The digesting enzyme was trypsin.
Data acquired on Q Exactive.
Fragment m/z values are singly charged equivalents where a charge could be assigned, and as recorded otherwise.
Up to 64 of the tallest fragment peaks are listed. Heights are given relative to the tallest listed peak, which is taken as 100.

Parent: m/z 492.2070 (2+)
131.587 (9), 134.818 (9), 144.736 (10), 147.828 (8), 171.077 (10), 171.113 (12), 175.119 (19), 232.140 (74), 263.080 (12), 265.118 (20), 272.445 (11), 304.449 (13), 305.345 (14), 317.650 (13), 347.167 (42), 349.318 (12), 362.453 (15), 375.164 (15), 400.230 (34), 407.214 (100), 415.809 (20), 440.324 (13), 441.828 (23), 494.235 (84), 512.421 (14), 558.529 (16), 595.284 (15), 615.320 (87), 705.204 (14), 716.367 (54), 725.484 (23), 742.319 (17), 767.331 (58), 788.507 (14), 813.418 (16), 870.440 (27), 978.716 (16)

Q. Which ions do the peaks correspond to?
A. y1 175.119, y2 232.140, y3 347.167, y4 494.235, y5 595.284, y7 767.331, y6-H2O^2 317.650, y7-H2O^2 375.164

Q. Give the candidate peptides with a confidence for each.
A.
- ESDGTFDGR, confident, 99%

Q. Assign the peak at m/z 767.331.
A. m/z 767.331 is labelled y7, which refers to the last 7 residues (DGTFDGR), charge 1+.

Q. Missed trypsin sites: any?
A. No missed cleavages.